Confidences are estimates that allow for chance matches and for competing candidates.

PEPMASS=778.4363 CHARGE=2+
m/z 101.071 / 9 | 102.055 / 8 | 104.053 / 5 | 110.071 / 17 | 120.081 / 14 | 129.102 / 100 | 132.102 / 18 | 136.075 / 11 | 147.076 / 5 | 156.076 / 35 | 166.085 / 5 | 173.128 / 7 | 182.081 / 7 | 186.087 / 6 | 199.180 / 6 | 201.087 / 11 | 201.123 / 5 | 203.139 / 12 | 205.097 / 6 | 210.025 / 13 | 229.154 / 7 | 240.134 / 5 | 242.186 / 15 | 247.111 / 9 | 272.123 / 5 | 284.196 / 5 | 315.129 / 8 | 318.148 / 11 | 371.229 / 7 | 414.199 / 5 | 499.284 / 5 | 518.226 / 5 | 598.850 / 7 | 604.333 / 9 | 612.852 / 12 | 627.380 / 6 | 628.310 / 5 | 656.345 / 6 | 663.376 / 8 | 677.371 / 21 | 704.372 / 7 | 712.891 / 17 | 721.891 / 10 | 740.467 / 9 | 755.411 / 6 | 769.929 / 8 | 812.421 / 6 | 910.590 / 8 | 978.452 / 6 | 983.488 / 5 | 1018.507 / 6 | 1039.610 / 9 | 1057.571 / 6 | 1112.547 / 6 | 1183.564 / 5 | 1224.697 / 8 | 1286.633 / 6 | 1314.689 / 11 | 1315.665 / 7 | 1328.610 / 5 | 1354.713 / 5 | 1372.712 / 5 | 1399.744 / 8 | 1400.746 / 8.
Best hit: IKEQKLGLENAEAL (0.99)
Modifications: none
Formula: C68H118N18O23
Error: -2.4 ppm
Matched intensity: 35%
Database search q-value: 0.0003
Source protein: RNA-binding protein RO60 (RO60, P10155)
Position in protein: 48-61
Neutral mass: 1554.858 Da
Identified fragments:
101.071: imm. Q
102.055: imm. E
132.102: y1
203.139: y2
242.186: b2
272.123: AEA internal
284.196: LGL internal
315.129: ENA internal
371.229: b3
414.199: GLEN internal
499.284: b4
604.333: b11-NH3(2+)
612.852: b11(2+)
627.380: b5
677.371: b12(2+)
704.372: b13-NH3(2+)
712.891: b13(2+)
721.891: y13(2+)
740.467: b6
769.929: prec-NH3(2+)
1039.610: b9
1224.697: b11
1314.689: y12

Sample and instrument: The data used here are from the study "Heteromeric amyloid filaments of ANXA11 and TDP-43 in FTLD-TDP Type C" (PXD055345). Sample origin: Homo sapiens. Conditions of this sample: material: prefrontal cortex, sarkosyl-insoluble filament extract; clinical group: FTLD-TDP type C; extract: sarkosyl-insoluble, chymotrypsin digest; fraction: 1. Enzyme: chymotrypsin. Fragmentation by HCD; spectra measured on Q Exactive Plus.